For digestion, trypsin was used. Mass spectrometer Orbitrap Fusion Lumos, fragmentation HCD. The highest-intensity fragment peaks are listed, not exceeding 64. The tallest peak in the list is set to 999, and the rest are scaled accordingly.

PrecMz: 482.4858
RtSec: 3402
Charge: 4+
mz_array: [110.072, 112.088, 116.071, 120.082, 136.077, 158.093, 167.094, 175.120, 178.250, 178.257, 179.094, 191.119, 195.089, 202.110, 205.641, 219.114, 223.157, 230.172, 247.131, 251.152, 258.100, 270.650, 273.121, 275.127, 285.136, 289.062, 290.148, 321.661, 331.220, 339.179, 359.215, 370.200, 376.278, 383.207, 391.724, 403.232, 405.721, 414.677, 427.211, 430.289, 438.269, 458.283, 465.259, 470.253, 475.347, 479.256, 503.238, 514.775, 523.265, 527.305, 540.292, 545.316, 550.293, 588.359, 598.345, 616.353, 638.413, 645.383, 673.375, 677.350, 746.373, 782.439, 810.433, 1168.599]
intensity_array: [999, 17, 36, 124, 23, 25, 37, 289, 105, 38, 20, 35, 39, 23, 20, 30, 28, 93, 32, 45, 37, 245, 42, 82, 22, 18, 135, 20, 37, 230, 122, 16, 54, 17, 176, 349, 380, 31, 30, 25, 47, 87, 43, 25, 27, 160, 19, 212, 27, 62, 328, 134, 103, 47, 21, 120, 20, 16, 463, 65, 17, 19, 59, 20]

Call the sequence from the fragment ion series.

The precursor, m/z 482.4858 with charge state 4+, has neutral mass 1925.914 Da.

y ions, from the C-terminus, starting at water plus a proton (19.018):
y1 175.120: +156.102 = R
y2 290.148: +115.028 = D
y3 403.232: +113.084 = L/I
y4 540.292: +137.060 = H
y5 677.350: +137.058 = H
Interval from the last y ion to the full peptide (MH+): 1249.57 = residues not identified by this step

b series, N-terminal end first, starting from the mass of a proton (1.007):
b1 359.215: +358.208 = E with the terminal +229.16
b2 458.283: +99.068 = V
b3 545.316: +87.033 = S
b4 616.353: +71.037 = A
b5 673.375: +57.022 = G
b6 810.433: +137.058 = H

Given the precursor mass, the b ion at 810.433 and the y ion at 677.350 break bonds that are 440.15 apart: residues not identified by this step

These steps get as far as (tmt)-EVSAGH<gap 440.15>HHLDR, leaving the gaps open. I and L are not distinguished.

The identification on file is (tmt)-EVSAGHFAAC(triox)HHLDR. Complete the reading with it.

FAAC(triox) weighs 440.137, for the gap of 440.15.
The peptide's calculated mass is 1925.901 Da.

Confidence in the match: good, 90%
Explained peaks:
110.072	immonium H
112.088	immonium R-NH3
120.082	immonium F
158.093	y1-NH3
167.094	internal GH-CO
175.120	y1
191.119	internal FA-CO
195.089	internal GH
219.114	internal FA
223.157	internal HL-CO
230.172	tag ion
247.131	internal HH-CO
251.152	internal HL
270.650	y4²⁺
273.121	y2-NH3
275.127	internal HH
285.136	internal HF
289.062	internal C(triox)H
290.148	y2
331.220	a1
339.179	y5²⁺
359.215	b1
403.232	y3
405.721	b6²⁺
414.677	y6²⁺
427.211	internal HFAA
430.289	a2
458.283	b2
470.253	b7-H2O²⁺
479.256	b7²⁺
503.238	internal HHLD
514.775	b8²⁺
523.265	y4-NH3
527.305	b3-H2O
540.292	y4
545.316	b3
550.293	b9²⁺
588.359	a4
598.345	b4-H2O
616.353	b4
645.383	a5
673.375	b5
677.350	y5
782.439	a6
810.433	b6